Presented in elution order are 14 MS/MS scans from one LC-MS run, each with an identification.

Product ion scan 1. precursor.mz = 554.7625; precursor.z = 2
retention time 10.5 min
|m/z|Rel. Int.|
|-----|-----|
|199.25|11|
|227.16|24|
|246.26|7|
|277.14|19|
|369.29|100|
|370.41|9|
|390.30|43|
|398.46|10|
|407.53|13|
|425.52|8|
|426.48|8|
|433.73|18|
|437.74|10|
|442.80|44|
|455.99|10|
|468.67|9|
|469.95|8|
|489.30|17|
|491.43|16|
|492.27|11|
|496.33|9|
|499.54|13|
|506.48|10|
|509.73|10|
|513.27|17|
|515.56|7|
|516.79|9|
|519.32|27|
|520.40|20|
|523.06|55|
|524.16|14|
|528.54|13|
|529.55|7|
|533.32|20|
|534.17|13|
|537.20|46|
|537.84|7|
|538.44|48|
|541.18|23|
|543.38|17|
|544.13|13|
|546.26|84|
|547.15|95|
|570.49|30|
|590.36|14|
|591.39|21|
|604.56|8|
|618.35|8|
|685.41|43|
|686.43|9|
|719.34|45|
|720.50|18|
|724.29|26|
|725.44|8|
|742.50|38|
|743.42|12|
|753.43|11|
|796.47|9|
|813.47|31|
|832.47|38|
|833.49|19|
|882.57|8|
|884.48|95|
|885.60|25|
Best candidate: M(ox)EITENEVK
Confidence: probable
Peak identities:
246.26 → y2
277.14 → b2
390.30 → b3
489.30 → y4
491.43 → b4
618.35 → y5
719.34 → y6
720.50 → y6 M+1
832.47 → y7
833.49 → y7 M+1

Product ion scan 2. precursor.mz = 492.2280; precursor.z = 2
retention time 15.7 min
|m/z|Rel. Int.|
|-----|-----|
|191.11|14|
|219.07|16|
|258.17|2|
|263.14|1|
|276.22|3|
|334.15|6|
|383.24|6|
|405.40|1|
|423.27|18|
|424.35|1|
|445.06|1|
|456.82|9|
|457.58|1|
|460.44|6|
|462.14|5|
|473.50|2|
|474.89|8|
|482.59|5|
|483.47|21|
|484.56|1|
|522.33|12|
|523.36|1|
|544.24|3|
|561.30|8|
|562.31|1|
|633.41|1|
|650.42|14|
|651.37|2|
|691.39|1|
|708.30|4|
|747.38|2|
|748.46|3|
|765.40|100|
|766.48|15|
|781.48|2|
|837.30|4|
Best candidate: AFDQVM(ox)EK
Confidence: secure
Peak identities:
191.11 → a2
219.07 → b2
276.22 → y2
334.15 → b3
383.24 → y6²⁺
423.27 → y3
424.35 → y3 M+1
456.82 → y7²⁺
462.14 → b4
483.47 → parent-H2O²⁺
522.33 → y4
523.36 → y4 M+1
544.24 → b5-NH3
561.30 → b5
562.31 → b5 M+1
650.42 → y5
651.37 → y5 M+1
708.30 → b6
748.46 → y6-NH3
765.40 → y6
766.48 → y6 M+1
837.30 → b7

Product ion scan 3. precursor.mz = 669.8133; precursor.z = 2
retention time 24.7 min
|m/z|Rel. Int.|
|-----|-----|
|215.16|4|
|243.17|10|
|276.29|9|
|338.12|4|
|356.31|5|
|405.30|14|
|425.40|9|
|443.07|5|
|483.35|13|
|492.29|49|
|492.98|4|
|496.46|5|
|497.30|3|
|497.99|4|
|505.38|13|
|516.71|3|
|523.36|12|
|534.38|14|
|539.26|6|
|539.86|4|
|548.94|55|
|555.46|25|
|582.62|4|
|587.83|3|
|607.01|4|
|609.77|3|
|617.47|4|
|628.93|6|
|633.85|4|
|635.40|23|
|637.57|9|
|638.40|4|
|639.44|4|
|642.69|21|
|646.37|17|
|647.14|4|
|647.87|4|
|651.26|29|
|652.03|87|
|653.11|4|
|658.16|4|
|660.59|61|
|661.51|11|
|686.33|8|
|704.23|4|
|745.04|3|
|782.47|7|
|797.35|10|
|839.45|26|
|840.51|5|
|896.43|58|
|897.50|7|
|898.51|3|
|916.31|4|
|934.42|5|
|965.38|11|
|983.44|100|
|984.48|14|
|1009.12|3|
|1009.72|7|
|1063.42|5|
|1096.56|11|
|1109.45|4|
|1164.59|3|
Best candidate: ELISGGM(ox)TEETR
Confidence: secure
Peak identities:
215.16 → a2
243.17 → b2
276.29 → y2
356.31 → b3
405.30 → y3
425.40 → b4-H2O
483.35 → b5-NH3 or y9-H2O²⁺
492.29 → y9²⁺
534.38 → y4
548.94 → y10²⁺
617.47 → y5-H2O
635.40 → y5
660.59 → parent-H2O²⁺
686.33 → b7-H2O
782.47 → y6
839.45 → y7
840.51 → y7 M+1
896.43 → y8
897.50 → y8 M+1
934.42 → b9
983.44 → y9
984.48 → y9 M+1
1063.42 → b10
1096.56 → y10
1164.59 → b11

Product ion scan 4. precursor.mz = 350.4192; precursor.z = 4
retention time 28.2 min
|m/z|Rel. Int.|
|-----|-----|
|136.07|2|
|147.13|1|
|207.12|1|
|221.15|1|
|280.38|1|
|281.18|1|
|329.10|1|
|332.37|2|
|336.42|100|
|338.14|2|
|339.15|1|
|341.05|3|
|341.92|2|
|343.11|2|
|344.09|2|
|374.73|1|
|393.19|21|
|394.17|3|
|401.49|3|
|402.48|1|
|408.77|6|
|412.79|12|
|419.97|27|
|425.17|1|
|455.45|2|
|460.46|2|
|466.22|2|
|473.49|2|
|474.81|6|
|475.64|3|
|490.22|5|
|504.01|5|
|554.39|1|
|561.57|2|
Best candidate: YGGDPAFHEHIR
Confidence: secure
Peak identities:
336.42 → y8³⁺
393.19 → b4
394.17 → b4 M+1
412.79 → y11³⁺
419.97 → y6²⁺
455.45 → y7²⁺
490.22 → b5
504.01 → y8²⁺

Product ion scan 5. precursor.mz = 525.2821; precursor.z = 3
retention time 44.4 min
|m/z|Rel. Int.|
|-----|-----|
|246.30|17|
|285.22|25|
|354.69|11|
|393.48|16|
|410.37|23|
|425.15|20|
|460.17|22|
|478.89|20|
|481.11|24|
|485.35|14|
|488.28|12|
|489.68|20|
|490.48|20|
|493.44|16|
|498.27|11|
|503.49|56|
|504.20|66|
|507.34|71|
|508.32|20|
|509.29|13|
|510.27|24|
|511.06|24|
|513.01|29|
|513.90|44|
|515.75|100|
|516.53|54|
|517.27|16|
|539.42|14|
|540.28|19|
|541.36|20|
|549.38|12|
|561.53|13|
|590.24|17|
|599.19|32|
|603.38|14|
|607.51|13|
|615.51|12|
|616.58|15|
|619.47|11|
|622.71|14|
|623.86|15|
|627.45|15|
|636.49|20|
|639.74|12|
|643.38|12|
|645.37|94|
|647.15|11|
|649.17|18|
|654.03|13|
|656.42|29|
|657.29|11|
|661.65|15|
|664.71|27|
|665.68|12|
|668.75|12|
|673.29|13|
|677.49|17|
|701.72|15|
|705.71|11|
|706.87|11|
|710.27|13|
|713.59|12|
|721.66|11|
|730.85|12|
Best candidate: NGIADKPAVFTVDAR
Confidence: secure
Peak identities:
285.22 → b3
460.17 → y4
488.28 → y9²⁺
507.34 → b10²⁺
599.19 → b6
607.51 → b12²⁺
645.37 → y12²⁺

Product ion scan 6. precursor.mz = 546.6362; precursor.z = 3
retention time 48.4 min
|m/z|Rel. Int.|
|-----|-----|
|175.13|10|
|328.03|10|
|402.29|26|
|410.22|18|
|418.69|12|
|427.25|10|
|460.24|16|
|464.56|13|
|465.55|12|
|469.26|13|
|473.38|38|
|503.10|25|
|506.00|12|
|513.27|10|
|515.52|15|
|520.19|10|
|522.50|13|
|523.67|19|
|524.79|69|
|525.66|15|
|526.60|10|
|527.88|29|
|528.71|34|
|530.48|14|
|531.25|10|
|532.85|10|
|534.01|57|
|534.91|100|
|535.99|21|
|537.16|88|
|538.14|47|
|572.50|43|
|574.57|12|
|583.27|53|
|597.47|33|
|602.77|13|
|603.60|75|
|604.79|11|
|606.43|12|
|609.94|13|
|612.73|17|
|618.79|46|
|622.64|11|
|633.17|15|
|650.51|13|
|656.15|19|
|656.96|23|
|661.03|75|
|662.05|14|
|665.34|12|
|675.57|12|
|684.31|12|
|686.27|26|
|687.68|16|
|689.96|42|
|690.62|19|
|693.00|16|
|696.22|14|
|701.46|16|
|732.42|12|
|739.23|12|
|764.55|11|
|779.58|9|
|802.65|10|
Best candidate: QQVAPLQATEVANIR
Confidence: probable
Peak identities:
175.13 → y1
402.29 → y3
427.25 → b4
469.26 → b9²⁺
473.38 → y4
534.01 → b10²⁺
572.50 → y5
583.27 → b11²⁺
606.43 → y11²⁺
618.79 → b12²⁺
701.46 → y6
732.42 → b14²⁺
802.65 → y7

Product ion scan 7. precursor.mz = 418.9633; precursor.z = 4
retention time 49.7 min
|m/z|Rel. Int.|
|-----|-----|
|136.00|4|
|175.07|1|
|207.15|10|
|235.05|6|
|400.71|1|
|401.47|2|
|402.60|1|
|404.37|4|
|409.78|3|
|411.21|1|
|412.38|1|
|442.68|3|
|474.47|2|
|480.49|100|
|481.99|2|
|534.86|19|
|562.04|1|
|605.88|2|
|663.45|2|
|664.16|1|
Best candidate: AYLDADKAKDYFPR
Confidence: probable
Peak identities:
136.00 → Imm-Y
207.15 → a2
235.05 → b2
442.68 → y11³⁺
480.49 → y12³⁺
534.86 → y13³⁺
663.45 → y11²⁺

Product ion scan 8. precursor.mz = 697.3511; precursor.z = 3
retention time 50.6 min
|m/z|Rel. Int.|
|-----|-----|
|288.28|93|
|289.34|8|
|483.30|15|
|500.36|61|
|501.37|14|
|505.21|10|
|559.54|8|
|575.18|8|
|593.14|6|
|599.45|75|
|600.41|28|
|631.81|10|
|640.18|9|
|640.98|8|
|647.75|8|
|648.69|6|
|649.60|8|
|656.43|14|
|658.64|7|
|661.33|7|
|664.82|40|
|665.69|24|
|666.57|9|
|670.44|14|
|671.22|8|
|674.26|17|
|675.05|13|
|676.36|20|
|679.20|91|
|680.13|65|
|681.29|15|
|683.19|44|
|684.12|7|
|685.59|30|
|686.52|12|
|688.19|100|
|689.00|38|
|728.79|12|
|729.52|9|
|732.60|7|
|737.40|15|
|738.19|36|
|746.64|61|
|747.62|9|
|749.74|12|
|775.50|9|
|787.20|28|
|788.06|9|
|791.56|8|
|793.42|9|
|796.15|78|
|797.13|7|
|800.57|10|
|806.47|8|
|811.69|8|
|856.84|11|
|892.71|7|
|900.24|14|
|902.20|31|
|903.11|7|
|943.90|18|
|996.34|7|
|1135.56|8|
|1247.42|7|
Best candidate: GM(ox)SSTLAEKEDNIVVPDLR
Confidence: secure
Peak identities:
288.28 → y2
483.30 → y4-NH3
500.36 → y4
501.37 → y4 M+1
593.14 → b6
599.45 → y5
600.41 → y5 M+1
649.60 → y11²⁺
737.40 → b14-H2O²⁺
746.64 → b14²⁺
749.74 → y13²⁺
775.50 → b8-H2O
787.20 → b15-H2O²⁺
793.42 → b8
796.15 → b15²⁺
811.69 → y7
856.84 → y15²⁺
900.24 → y16²⁺
902.20 → b17²⁺
943.90 → y17²⁺

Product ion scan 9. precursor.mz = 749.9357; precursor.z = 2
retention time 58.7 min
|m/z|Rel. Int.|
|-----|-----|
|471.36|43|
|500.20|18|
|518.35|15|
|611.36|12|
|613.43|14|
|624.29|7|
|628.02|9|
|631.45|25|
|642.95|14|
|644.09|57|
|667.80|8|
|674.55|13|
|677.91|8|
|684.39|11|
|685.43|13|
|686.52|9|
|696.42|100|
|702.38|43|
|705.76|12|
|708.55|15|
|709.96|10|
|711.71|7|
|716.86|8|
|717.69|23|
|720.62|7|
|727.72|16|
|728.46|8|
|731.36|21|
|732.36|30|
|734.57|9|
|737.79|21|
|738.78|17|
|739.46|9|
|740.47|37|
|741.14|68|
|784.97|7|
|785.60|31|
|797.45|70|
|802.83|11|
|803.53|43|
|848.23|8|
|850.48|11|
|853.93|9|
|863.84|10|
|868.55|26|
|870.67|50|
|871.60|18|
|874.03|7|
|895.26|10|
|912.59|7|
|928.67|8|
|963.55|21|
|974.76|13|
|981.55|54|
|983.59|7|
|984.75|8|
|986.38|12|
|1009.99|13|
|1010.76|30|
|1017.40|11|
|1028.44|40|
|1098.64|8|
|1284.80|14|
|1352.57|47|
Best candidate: GFITVIATPQPNIK
Confidence: probable
Peak identities:
471.36 → y4
500.20 → b5-H2O
518.35 → b5
613.43 → b6-H2O
631.45 → b6
684.39 → b7-H2O
696.42 → y6
702.38 → b7
741.14 → parent-H2O²⁺
797.45 → y7
803.53 → b8
850.48 → y8-H2O
868.55 → y8
963.55 → y9-H2O
981.55 → y9
1028.44 → b10
1352.57 → b13

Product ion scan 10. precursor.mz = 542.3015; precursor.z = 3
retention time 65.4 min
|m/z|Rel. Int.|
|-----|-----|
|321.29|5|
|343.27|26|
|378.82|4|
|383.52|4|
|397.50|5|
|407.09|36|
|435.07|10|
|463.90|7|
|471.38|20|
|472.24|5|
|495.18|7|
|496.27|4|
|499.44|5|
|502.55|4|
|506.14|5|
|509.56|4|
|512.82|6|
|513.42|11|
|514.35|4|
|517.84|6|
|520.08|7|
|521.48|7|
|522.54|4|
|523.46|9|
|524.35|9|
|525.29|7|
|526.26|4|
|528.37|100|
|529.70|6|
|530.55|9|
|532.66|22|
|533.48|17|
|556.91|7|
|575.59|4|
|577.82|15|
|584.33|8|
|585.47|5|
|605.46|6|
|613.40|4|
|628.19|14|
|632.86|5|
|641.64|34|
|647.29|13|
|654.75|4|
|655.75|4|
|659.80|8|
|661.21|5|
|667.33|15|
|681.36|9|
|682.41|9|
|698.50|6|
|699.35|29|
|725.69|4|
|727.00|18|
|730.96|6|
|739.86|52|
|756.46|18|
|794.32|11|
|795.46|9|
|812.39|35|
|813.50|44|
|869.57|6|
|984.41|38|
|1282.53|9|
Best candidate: ATLNLDAIGDIGQPVK
Confidence: secure
Peak identities:
321.29 → y6²⁺
343.27 → y3
378.82 → y7²⁺
407.09 → b8²⁺ or y8²⁺
435.07 → b9²⁺
463.90 → y9²⁺
471.38 → y4
472.24 → y4 M+1
499.44 → y10²⁺
513.42 → b5
514.35 → b5 M+1
528.37 → y5
556.91 → y11²⁺
577.82 → b12²⁺
613.40 → y12²⁺
628.19 → b6
641.64 → y6 or b13²⁺
681.36 → b7-H2O or b14-H2O²⁺
699.35 → b7
727.00 → y14²⁺
730.96 → b15-H2O²⁺
739.86 → b15²⁺
756.46 → y7
812.39 → b8
813.50 → y8
869.57 → b9
984.41 → b10
1282.53 → b13

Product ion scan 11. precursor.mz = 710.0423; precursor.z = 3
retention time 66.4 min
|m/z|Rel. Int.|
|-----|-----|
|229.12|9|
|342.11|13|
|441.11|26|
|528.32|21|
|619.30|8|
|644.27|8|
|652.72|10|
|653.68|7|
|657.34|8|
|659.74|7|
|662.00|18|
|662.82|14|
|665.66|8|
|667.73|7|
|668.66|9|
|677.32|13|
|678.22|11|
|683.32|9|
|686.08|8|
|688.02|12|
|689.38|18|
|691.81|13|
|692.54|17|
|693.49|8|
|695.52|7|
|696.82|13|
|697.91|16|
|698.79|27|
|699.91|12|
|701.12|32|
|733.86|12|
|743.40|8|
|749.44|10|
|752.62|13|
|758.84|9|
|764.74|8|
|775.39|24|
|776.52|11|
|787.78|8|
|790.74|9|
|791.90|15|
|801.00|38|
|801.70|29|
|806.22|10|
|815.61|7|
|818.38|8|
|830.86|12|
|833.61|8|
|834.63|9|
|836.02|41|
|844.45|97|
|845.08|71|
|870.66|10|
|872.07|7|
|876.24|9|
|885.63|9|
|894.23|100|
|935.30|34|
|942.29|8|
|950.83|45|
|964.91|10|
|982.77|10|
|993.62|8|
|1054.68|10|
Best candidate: DLLVSPPSTENSLLNSGGSLK
Confidence: probable
Peak identities:
229.12 → b2
342.11 → b3
441.11 → b4
528.32 → b5
644.27 → y7-H2O
677.32 → b13²⁺
733.86 → b14²⁺
752.62 → y15²⁺
775.39 → y8
776.52 → y8 M+1
801.00 → y16²⁺
834.63 → b16²⁺
844.45 → y17²⁺
894.23 → y18²⁺
935.30 → b19²⁺
950.83 → y19²⁺

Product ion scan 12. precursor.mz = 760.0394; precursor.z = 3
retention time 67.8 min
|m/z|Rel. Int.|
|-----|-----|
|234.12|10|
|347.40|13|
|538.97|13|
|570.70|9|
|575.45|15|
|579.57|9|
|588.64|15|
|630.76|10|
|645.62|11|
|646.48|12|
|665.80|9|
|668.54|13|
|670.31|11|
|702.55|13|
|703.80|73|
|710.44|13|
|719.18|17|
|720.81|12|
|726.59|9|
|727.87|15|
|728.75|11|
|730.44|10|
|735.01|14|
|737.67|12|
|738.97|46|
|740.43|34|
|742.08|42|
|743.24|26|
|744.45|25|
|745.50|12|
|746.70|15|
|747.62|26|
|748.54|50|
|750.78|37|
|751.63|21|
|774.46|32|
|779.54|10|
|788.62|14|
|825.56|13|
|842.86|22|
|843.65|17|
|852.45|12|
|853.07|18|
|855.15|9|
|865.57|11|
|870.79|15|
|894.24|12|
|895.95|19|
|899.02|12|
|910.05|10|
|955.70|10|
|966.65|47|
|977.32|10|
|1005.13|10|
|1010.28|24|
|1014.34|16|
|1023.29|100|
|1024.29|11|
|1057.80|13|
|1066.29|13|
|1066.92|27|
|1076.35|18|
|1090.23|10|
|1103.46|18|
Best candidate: ASSGGGKSTDEVVDDVAQDILSK
Confidence: secure
Peak identities:
234.12 → y2
347.40 → y3
538.97 → b12²⁺
575.45 → y5
588.64 → b13²⁺
703.80 → b15²⁺
774.46 → y7
788.62 → b17²⁺
852.45 → b18²⁺
910.05 → b19²⁺
966.65 → b20²⁺
977.32 → b11
1023.29 → b21²⁺
1076.35 → b12
1103.46 → y10

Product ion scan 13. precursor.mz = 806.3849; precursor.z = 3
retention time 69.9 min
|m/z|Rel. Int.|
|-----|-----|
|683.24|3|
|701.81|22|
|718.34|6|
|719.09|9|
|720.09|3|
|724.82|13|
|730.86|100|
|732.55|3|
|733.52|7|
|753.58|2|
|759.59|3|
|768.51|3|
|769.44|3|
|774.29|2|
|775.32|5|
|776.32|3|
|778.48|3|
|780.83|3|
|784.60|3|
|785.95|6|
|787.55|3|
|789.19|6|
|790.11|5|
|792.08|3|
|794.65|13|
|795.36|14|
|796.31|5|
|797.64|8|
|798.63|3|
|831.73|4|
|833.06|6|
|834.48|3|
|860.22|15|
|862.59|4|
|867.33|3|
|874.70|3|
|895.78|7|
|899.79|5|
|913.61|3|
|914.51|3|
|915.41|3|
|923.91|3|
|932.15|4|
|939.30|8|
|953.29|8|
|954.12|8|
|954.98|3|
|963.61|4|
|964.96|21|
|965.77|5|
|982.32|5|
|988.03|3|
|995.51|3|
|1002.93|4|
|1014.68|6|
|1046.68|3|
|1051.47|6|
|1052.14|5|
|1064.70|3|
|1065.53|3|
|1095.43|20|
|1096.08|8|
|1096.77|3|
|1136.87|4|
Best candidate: EVPSVDELLGTDLPEDEEM(ox)RK
Confidence: probable
Peak identities:
1095.43 → y19²⁺

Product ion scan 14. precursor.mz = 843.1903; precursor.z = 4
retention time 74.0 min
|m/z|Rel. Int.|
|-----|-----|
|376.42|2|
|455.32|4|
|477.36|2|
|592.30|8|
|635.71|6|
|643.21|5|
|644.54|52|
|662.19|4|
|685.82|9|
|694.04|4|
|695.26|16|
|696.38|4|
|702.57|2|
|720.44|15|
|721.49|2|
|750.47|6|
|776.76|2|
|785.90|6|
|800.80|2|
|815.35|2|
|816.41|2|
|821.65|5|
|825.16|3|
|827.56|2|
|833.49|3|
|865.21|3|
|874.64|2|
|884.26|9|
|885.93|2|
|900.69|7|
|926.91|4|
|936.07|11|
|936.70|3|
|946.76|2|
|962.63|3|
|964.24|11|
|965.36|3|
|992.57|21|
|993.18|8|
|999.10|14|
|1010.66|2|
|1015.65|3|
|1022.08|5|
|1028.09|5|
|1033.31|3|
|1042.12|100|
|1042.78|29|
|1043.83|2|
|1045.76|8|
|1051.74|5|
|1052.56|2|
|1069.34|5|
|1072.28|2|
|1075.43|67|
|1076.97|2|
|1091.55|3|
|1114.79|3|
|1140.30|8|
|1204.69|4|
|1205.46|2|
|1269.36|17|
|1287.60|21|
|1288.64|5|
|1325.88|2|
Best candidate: GVGIISEGSKTIEDIAAERGVPVEEIQDTSAAK
Confidence: secure
Peak identities:
376.42 → y4
477.36 → y5
592.30 → y6
644.54 → y12²⁺
695.26 → b21³⁺ or b8-H2O
720.44 → y7
721.49 → y7 M+1
750.47 → b15²⁺
785.90 → b16²⁺
821.65 → b17²⁺
833.49 → y8
865.21 → y16²⁺
884.26 → b26³⁺
936.07 → y18²⁺
962.63 → y9
964.24 → b19²⁺
992.57 → y19²⁺ or b20²⁺
999.10 → b29³⁺
1042.12 → b21²⁺
1045.76 → b31-H2O³⁺
1075.43 → b32³⁺
1091.55 → y10
1140.30 → b23²⁺
1204.69 → b24²⁺
1269.36 → b25²⁺
1287.60 → y12
1288.64 → y12 M+1
1325.88 → b26²⁺

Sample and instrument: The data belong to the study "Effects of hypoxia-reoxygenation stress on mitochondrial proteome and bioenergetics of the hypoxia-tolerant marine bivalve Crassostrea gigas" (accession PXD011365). In terms of species, the sample is from Magallana gigas. Recorded for this sample: material: gill mitochondria. The protease here was trypsin. Note that fragmentation was by CID. Fragment masses are of low resolution, good to about 0.5 m/z.